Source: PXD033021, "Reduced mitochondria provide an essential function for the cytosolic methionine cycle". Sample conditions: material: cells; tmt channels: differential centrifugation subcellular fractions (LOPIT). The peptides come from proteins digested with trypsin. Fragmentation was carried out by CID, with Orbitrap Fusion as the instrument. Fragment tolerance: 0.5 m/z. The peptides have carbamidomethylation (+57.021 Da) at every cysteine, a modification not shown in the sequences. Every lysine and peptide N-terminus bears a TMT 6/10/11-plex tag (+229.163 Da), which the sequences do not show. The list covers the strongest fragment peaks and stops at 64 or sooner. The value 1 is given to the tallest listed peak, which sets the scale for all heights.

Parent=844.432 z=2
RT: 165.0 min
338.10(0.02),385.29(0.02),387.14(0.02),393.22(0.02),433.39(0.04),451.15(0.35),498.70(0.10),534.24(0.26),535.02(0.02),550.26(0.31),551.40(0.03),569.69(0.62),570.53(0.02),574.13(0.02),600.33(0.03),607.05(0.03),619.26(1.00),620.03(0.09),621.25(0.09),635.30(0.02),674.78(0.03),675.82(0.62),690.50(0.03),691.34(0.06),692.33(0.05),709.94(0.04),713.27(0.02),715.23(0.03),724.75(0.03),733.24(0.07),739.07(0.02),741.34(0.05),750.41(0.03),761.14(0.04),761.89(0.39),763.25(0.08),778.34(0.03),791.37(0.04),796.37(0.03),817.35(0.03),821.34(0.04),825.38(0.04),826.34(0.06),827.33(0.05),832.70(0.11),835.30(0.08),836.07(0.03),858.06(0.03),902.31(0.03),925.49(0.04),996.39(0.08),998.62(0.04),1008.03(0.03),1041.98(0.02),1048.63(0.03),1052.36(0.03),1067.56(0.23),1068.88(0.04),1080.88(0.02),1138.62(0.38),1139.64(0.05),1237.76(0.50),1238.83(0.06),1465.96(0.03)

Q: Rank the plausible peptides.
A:
  YQQEFAAAVLDGF (very strong, 99%)

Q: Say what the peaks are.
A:
y(3)	338.10
b(1)	393.22
y(4)	451.15
y(5)	550.26
y(5) iso1	551.40
y(6)	621.25
a(4)	750.41
y(8)	763.25
b(4)	778.34
precursor-H2O²⁺	835.30
b(5)	925.49
b(6)	996.39
b(7)	1067.56
b(8)	1138.62
b(8) iso1	1139.64
b(9)	1237.76
b(9) iso1	1238.83